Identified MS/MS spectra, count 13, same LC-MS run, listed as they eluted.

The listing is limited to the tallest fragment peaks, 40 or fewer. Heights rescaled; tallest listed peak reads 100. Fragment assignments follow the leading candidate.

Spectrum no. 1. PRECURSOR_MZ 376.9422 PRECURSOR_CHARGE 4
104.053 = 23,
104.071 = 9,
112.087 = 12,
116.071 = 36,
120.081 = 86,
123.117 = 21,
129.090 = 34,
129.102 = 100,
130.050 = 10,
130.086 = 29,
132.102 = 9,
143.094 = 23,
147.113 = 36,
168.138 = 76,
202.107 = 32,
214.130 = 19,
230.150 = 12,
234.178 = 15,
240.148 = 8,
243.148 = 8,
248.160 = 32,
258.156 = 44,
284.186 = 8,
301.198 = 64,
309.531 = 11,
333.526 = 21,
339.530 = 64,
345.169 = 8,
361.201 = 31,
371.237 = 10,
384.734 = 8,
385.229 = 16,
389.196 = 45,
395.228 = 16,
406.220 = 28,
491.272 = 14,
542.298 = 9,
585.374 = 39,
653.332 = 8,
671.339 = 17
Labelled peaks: 147.113 y1 +K; 248.160 y2 +T; 395.228 y3 +F; 542.298 y4 +F; 671.339 y5 +E; 258.156 b2 +RT; 389.196 b3 +M; 129.102 y1-H2O; 130.086 y1-NH3; 230.150 y2-H2O; 116.071 y2-NH3²⁺; 653.332 y5-H2O; 240.148 b2-H2O; 361.201 a3; 104.053 imm M; 112.087 imm R-NH3; 120.081 imm F
Possible sequences:
- RTMESTKEFFTK (99%)
Chemical formula: C66H105N17O21S; Matched intensity: 50%; Precursor neutral mass: 1503.740 Da

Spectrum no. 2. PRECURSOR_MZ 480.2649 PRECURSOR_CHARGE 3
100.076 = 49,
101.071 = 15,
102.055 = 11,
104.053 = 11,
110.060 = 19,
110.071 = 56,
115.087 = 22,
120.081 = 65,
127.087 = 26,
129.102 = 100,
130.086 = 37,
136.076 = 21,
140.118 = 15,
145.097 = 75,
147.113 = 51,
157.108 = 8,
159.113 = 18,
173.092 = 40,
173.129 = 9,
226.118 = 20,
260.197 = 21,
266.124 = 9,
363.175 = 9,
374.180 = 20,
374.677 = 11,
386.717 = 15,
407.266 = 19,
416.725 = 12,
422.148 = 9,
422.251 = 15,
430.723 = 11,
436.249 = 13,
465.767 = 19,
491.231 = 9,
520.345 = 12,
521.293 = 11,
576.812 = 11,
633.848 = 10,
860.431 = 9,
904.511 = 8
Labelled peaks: 147.113 y1 +K; 260.197 y2 +L; 407.266 y3 +F; 520.345 y4 +L; 904.511 y7 +QQQ; 521.293 y8²⁺ +H; 633.848 y10²⁺ +PQ; 173.092 b2 +AT; 129.102 y1-H2O; 130.086 y1-NH3; 576.812 y9-NH3²⁺; 145.097 a2; 226.118 PQ internal; 266.124 QH internal; 363.175 PQH internal; 491.231 PQHQ internal; 101.071 imm Q; 110.071 imm H; 120.081 imm F
Possible sequences:
- ATPQHQQQLFLK (99%)
Chemical formula: C65H103N19O18; Matched intensity: 63%; Precursor neutral mass: 1437.773 Da

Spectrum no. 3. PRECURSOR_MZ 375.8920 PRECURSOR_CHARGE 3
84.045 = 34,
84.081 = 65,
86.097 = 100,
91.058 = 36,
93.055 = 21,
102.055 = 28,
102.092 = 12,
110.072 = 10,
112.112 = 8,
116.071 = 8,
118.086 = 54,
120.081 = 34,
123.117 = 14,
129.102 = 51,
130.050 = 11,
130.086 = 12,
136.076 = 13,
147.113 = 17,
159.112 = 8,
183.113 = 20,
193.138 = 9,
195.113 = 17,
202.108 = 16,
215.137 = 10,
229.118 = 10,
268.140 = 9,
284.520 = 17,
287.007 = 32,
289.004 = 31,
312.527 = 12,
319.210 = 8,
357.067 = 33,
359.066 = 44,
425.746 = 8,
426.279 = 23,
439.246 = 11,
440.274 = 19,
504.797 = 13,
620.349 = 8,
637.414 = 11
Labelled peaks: 118.086 y1 +V; 268.140 b2 +(pyro)-QR; 637.414 b5 +KLK; 319.210 b5²⁺; 440.274 b7²⁺ +EL; 504.797 b8²⁺ +E; 229.118 y2-H2O; 84.045 a1; 84.081 imm K-NH3; 86.097 imm L/I; 102.055 imm E
Possible sequences:
- (pyro)-QRKLKELEV (95%)
Chemical formula: C50H88N14O15; Matched intensity: 39%; Precursor neutral mass: 1124.654 Da

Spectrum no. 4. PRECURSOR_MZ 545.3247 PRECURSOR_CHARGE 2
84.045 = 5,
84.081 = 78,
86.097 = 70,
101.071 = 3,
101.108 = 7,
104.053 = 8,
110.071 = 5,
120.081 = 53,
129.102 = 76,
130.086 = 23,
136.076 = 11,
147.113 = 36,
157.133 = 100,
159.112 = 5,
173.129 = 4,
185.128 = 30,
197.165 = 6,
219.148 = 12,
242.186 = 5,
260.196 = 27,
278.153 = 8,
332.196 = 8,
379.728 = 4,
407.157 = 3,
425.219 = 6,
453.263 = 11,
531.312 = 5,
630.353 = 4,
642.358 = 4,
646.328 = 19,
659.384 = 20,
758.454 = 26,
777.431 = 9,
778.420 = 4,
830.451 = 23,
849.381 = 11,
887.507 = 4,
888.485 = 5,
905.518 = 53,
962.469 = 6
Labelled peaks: 147.113 y1 +K; 260.196 y2 +L; 659.384 y5 +QRD; 758.454 y6 +V; 379.728 y6²⁺; 905.518 y7 +F; 453.263 y7²⁺; 185.128 b2 +AI; 332.196 b3 +F; 830.451 b7; 129.102 y1-H2O; 130.086 y1-NH3; 242.186 y2-H2O; 642.358 y5-NH3; 887.507 y7-H2O; 888.485 y7-NH3; 157.133 a2; 84.045 imm Q-NH3; 84.081 imm K-NH3; 86.097 imm L/I; 101.071 imm Q; 101.108 imm K; 120.081 imm F
Possible sequences:
- AIFVQRDLK (99%)
Chemical formula: C50H84N14O13; Matched intensity: 84%; Precursor neutral mass: 1088.635 Da

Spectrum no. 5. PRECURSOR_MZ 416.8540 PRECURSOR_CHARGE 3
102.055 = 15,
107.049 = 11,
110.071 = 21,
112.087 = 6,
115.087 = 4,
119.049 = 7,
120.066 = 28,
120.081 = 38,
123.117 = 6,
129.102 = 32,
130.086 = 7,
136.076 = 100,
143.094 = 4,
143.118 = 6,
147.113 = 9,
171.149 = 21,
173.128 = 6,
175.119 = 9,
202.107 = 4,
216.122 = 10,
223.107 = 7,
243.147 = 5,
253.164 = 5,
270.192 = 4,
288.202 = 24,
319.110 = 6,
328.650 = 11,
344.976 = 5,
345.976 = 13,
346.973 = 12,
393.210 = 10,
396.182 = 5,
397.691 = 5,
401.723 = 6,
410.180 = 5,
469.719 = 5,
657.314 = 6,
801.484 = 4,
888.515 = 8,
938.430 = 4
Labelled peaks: 120.066 y1 +T; 328.650 b6²⁺; 410.180 b7²⁺ +Y; 102.055 y1-H2O; 110.071 imm H; 112.087 imm R-NH3; 120.081 imm F; 136.076 imm Y
Possible sequences:
- GSHSMRYFYT (90%)
Chemical formula: C56H77N15O16S; Matched intensity: 45%; Precursor neutral mass: 1247.540 Da

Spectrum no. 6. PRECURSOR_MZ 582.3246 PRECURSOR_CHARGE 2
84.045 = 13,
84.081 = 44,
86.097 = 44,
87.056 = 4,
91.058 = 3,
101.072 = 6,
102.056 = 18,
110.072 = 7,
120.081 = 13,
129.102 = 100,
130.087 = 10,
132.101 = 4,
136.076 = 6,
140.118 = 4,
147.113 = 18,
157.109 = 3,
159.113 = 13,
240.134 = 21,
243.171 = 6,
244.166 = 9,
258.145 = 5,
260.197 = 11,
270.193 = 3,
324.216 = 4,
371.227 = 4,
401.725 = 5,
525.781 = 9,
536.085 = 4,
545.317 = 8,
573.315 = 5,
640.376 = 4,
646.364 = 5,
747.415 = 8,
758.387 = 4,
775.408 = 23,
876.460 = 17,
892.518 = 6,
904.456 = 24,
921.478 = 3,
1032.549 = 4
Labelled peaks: 132.101 y1 +I; 260.197 y2 +K; 270.193 b2 +RL; 545.317 b4 +FQ; 646.364 b5 +T; 775.408 b6 +E; 904.456 b7 +E; 1032.549 b8 +K; 243.171 y2-NH3; 371.227 y3-H2O; 876.460 y7-H2O; 758.387 b6-NH3; 747.415 a6; 573.315 parent-H2O²⁺; 84.045 imm E-H2O; 84.081 imm K-NH3; 86.097 imm L/I; 101.072 imm Q; 102.056 imm E; 120.081 imm F
Possible sequences:
- RLFQTEEKI (99%)
Chemical formula: C52H86N14O16; Matched intensity: 53%; Precursor neutral mass: 1162.635 Da

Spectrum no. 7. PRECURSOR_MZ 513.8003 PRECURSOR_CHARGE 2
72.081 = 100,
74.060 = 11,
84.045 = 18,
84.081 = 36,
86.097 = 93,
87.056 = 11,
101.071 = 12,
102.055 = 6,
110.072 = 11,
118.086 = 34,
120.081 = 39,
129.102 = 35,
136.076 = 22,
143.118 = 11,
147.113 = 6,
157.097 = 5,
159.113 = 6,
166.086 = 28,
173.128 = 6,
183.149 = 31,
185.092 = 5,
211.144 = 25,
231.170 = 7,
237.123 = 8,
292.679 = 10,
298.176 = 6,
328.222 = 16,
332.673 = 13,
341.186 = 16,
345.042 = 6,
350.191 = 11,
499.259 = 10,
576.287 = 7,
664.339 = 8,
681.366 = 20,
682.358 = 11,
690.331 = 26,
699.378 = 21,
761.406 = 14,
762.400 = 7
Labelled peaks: 118.086 y1 +V; 231.170 y2 +L; 328.222 y3 +P; 499.259 b4; 699.378 b6 +IS; 350.191 b6²⁺; 681.366 b6-H2O; 341.186 b6-H2O²⁺; 157.097 SP-CO internal; 183.149 PL-CO internal; 185.092 SP internal; 211.144 PL internal; 298.176 ISP internal; 72.081 imm V; 84.045 imm Q-NH3; 84.081 imm K-NH3; 86.097 imm L/I; 87.056 imm N; 101.071 imm Q
Possible sequences:
- KQQNISPLV (95%)
Chemical formula: C45H79N13O14; Matched intensity: 62%; Precursor neutral mass: 1025.586 Da

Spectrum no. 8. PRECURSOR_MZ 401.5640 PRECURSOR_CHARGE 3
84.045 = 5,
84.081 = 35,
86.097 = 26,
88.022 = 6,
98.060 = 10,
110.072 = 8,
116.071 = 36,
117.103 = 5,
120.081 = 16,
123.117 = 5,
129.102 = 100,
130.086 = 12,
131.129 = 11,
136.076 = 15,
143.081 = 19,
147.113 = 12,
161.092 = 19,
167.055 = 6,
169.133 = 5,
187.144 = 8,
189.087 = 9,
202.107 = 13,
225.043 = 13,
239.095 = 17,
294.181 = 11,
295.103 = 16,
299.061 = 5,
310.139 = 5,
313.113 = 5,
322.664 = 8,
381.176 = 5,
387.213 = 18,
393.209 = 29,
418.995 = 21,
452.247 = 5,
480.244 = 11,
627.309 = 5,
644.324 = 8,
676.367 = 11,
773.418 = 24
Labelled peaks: 147.113 y1 +K; 294.181 y2 +F; 676.367 y6; 773.418 y7 +P; 387.213 y7²⁺; 189.087 b2 +ST; 129.102 y1-H2O; 130.086 y1-NH3; 161.092 a2; 310.139 PPD internal; 381.176 PPDA internal; 480.244 PPDAV internal; 627.309 PPDAVF internal; 84.081 imm K-NH3; 86.097 imm L/I; 120.081 imm F
Possible sequences:
- STLKPPDAVFK (99%)
Chemical formula: C56H91N13O16; Matched intensity: 53%; Precursor neutral mass: 1201.670 Da

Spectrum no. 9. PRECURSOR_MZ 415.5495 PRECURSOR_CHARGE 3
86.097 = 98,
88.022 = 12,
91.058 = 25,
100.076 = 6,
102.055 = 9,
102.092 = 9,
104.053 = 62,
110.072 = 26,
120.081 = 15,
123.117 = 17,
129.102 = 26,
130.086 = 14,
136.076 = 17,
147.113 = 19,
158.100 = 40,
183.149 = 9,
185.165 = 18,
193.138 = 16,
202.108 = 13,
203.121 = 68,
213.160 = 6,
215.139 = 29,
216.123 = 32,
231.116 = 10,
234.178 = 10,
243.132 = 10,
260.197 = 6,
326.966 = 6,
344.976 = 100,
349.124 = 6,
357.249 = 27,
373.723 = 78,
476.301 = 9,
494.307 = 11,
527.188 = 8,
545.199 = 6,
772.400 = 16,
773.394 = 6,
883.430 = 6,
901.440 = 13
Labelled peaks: 147.113 y1 +K; 260.197 y2 +L; 357.249 y3 +P; 494.307 y4 +H; 772.400 y6 +YD; 901.440 y7 +E; 231.116 b2 +MV; 129.102 y1-H2O; 130.086 y1-NH3; 476.301 y4-H2O; 883.430 y7-H2O; 203.121 a2; 185.165 VL-CO internal; 213.160 VL internal; 215.139 LE-CO internal; 243.132 LE internal; 545.199 EYDH internal; 86.097 imm L/I; 102.055 imm E; 104.053 imm M; 110.072 imm H; 136.076 imm Y
Possible sequences:
- MVLEYDHPLK (99%)
Chemical formula: C57H89N13O16S; Matched intensity: 55%; Precursor neutral mass: 1243.627 Da

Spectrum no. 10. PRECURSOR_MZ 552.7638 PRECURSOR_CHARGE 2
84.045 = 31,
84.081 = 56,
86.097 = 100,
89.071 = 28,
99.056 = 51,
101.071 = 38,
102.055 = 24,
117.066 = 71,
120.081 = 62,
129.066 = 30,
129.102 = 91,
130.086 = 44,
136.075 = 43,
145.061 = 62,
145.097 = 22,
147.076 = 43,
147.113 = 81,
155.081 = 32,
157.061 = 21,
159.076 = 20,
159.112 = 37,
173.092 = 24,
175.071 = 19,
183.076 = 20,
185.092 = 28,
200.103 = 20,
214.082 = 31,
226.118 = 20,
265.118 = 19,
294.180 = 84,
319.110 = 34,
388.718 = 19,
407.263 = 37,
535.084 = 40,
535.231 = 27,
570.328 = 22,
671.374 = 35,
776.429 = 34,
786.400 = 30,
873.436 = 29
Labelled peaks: 147.113 y1 +K; 294.180 y2 +F; 407.263 y3 +L; 570.328 y4 +Y; 671.374 y5 +T; 786.400 y6 +D; 873.436 y7 +S; 145.061 b2 +GS; 129.102 y1-H2O; 130.086 y1-NH3; 214.082 b3-H2O; 117.066 a2; 147.076 SS-CO internal; 157.061 SS-H2O internal; 175.071 SS internal; 265.118 TY internal; 84.081 imm K-NH3; 86.097 imm L/I; 120.081 imm F; 136.075 imm Y
Possible sequences:
- GSSSDTYLFK (99%)
Chemical formula: C49H73N11O18; Matched intensity: 63%; Precursor neutral mass: 1103.513 Da

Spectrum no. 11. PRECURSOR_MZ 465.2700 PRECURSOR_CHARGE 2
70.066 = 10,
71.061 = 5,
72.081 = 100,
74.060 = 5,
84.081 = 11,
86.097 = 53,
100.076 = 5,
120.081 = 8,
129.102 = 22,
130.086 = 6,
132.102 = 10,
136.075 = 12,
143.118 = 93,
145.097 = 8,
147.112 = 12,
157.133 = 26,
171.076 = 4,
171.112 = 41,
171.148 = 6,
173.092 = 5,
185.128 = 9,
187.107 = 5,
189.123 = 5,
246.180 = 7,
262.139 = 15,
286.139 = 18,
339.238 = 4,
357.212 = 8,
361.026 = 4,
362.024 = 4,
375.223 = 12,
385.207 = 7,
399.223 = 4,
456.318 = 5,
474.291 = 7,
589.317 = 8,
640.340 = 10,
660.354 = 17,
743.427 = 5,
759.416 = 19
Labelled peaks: 147.112 y1 +K; 262.139 y2 +D; 375.223 y3 +L; 474.291 y4 +V; 589.317 y5 +D; 660.354 y6 +A; 759.416 y7 +V; 171.112 b2 +AV; 129.102 y1-H2O; 130.086 y1-NH3; 357.212 y3-H2O; 143.118 a2; 286.139 VAD internal; 385.207 VVAD internal; 399.223 ADVL internal; 72.081 imm V; 84.081 imm K-NH3; 86.097 imm L/I
Possible sequences:
- AVVADVLDK (99%)
Chemical formula: C41H72N10O14; Matched intensity: 74%; Precursor neutral mass: 928.525 Da

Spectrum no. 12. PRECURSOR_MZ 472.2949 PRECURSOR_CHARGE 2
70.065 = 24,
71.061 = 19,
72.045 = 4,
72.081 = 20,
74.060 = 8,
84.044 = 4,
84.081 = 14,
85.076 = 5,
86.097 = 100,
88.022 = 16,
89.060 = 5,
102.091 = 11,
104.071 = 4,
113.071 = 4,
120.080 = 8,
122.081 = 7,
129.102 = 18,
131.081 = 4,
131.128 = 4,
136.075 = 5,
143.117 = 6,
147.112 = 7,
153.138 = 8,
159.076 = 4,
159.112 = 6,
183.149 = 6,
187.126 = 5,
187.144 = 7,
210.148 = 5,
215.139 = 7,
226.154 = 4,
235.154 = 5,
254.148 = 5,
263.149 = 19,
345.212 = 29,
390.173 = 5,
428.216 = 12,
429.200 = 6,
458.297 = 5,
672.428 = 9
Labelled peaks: 147.112 y1 +K; 345.212 y3 +PT; 458.297 y4 +L; 672.428 y6 +TI; 159.076 b2 +GT; 129.102 y1-H2O; 254.148 b3-H2O; 131.081 a2; 187.144 TI-CO internal; 215.139 TI internal; 70.065 imm P; 74.060 imm T; 84.081 imm K-NH3; 86.097 imm L/I
Possible sequences:
- GTITILPTK (85%)
- LASLTLPTK (10%)
Different peptides fit this precursor.
Chemical formula: C43H78N10O13; Matched intensity: 55%; Precursor neutral mass: 942.575 Da

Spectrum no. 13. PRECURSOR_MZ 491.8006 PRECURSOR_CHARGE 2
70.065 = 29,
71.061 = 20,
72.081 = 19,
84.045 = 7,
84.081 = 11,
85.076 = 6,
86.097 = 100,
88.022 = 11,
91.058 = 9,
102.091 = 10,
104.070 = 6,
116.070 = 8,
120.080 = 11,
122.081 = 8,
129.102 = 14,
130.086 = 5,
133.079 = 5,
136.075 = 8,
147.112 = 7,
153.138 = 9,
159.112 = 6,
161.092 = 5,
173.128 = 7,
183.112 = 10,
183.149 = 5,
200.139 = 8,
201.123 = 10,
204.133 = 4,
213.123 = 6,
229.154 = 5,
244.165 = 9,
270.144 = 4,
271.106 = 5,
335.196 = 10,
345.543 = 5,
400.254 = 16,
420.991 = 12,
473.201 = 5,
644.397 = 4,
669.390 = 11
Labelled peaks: 147.112 y1 +K; 204.133 y2 +G; 400.254 y4 +PV; 669.390 y7 +PAT; 335.196 y7²⁺; 201.123 b2 +LS; 129.102 y1-H2O; 130.086 y1-NH3; 183.112 b2-H2O; 173.128 a2; 270.144 PAT internal; 70.065 imm P; 72.081 imm V; 84.081 imm K-NH3; 86.097 imm L/I
Possible sequences:
- LSLPATPVGK (99%)
Chemical formula: C45H79N11O13; Matched intensity: 57%; Precursor neutral mass: 981.587 Da

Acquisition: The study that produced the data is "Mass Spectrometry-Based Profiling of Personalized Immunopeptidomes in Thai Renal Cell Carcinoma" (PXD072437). The analysed material came from Homo sapiens. Experimental condition: material: kidney tumour tissue; clinical group: renal cell carcinoma; extract: HLA class I immunopeptides (W6/32 immunoprecipitation); fraction: 2. These are peptides measured without any protease digest. The instrument in this experiment was Q Exactive HF.